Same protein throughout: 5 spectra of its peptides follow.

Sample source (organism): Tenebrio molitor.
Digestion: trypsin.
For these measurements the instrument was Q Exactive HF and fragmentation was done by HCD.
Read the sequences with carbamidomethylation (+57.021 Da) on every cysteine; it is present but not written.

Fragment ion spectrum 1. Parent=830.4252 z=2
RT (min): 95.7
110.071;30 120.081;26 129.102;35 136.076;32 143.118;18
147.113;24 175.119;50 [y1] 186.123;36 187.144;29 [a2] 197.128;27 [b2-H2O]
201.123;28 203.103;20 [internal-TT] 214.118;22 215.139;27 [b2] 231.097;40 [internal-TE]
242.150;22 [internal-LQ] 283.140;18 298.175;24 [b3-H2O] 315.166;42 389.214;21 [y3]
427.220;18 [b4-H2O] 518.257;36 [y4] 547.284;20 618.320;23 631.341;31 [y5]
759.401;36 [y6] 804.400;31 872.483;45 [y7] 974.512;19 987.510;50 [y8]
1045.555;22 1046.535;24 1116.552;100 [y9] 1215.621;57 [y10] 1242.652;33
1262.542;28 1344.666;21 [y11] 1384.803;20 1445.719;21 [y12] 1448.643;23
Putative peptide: LTTEVEDLQIEVDR, 0.99

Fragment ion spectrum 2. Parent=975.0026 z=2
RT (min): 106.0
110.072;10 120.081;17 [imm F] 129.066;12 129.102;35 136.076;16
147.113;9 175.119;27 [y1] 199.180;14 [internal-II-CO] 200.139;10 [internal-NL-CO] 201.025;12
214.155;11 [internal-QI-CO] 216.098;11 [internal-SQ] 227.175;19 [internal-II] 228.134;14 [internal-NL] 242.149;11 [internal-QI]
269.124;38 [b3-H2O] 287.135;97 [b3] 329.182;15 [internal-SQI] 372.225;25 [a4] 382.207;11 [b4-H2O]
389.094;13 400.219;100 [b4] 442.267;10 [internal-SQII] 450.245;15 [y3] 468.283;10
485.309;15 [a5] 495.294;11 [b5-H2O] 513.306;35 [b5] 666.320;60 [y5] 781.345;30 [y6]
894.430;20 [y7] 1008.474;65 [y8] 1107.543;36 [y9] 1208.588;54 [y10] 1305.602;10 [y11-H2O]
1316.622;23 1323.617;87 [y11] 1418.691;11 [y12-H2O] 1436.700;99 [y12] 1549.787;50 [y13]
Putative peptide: ASQIILDTVNLDSEQFR, 0.99

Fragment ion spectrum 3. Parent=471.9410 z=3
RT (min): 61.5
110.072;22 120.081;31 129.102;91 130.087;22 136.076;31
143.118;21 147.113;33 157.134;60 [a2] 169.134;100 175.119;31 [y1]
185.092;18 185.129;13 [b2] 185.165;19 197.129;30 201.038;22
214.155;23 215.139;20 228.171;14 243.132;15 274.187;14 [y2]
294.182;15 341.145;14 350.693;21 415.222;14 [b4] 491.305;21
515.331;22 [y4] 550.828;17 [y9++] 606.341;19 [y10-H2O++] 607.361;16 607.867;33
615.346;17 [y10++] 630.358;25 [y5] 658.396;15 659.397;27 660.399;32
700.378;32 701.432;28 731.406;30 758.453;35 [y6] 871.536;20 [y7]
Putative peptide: ALETQIKDLQVR, 0.99

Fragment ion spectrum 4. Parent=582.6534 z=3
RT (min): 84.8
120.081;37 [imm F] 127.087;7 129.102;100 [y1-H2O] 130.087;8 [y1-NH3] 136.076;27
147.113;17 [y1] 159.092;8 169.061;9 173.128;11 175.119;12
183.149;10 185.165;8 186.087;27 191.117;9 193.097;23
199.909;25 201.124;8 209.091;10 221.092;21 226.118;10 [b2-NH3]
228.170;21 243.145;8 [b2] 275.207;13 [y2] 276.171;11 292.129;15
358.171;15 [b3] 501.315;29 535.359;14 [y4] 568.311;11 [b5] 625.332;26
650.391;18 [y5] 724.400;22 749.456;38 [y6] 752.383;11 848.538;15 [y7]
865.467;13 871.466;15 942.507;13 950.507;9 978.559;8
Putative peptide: NKDPLNDTVVDLFKK, 0.99
Probably mixed in: GYAFVTFTTR (2+, m/z 581.80): 175.119 y1, 221.092 b2, 292.129 b3, 625.332 y5, 724.400 y6, 871.466 y7, 942.507 y8

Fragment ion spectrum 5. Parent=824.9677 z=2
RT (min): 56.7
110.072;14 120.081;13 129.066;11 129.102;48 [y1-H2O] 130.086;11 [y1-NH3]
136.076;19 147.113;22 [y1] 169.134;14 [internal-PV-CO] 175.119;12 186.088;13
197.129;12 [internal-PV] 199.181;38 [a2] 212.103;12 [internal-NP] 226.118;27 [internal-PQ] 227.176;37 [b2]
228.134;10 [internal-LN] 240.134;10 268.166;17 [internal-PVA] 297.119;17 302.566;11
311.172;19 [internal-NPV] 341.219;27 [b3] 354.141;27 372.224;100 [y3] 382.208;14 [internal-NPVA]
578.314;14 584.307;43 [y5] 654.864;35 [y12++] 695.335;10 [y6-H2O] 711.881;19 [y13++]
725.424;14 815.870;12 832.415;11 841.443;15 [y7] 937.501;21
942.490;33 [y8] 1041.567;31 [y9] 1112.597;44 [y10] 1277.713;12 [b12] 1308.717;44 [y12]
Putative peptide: ILNPVAVTKEPDPQK, 0.99

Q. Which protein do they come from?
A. Myosin heavy chain, muscle (GEV33_005107, A0A8J6HQ90).